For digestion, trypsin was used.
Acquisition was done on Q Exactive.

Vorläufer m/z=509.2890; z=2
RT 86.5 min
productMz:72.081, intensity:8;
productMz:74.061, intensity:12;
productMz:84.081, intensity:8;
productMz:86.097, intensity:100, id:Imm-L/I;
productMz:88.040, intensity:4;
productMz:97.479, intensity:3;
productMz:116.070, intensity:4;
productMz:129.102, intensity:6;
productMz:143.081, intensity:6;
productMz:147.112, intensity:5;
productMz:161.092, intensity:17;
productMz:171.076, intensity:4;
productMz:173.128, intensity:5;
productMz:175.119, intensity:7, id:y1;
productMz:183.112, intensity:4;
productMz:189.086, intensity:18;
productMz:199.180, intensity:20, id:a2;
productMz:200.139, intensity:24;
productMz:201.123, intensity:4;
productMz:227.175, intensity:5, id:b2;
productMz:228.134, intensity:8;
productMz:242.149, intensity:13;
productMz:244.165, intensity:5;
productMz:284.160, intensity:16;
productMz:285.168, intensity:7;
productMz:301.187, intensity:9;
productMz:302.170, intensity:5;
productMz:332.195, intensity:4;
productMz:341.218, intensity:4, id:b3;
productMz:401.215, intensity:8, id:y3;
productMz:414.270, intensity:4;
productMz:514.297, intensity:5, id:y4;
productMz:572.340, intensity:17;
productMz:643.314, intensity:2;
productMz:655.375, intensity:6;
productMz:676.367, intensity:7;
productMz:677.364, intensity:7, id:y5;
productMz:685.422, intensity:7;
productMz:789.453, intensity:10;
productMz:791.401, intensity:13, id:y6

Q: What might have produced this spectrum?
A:
1. LLNYIPER (prob. 0.99)

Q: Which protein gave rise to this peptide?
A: Protein DOP1 (DOP1, Q03921), residues 533 to 540.

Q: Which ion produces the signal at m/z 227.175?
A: Peak m/z 227.175 -> b2: the first 2 residues (LL), charge 1+.

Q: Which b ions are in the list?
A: b2 and b3.

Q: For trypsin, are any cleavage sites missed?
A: None were missed.